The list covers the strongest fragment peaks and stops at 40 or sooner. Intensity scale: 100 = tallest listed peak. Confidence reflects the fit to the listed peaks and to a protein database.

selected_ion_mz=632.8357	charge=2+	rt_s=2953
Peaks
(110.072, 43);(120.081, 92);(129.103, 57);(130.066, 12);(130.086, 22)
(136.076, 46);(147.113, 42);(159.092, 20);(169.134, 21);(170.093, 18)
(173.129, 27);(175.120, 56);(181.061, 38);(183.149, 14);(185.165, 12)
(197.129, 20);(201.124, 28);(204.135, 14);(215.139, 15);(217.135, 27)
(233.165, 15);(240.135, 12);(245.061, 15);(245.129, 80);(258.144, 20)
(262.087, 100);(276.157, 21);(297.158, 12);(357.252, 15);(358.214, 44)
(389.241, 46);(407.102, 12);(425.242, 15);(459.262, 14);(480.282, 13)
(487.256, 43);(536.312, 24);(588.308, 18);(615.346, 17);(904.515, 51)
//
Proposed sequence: NM(+15.99)VPVLDYLGK
Reliability: high, 99%
Mods: oxidation on M2
Matched intensity: 33%
Residues the ladder does not order: N1-M2, P4-D7, Y8-L9
Labelled peaks: 129.103 -> y1-H2O | 130.086 -> y1-NH3 | 136.076 -> immonium Y | 147.113 -> y1 | 204.135 -> y2 | 245.061 -> b2-NH3 | 262.087 -> b2 | 297.158 -> b3-CH4SO | 425.242 -> int(PVLD) | 480.282 -> y4 | 588.308 -> int(PVLDY) | 904.515 -> y8

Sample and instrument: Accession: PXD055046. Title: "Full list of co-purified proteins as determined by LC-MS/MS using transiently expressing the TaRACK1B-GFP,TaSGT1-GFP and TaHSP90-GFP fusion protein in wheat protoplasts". Sample: Triticum aestivum. The protease here was trypsin. Method used for fragmentation: HCD.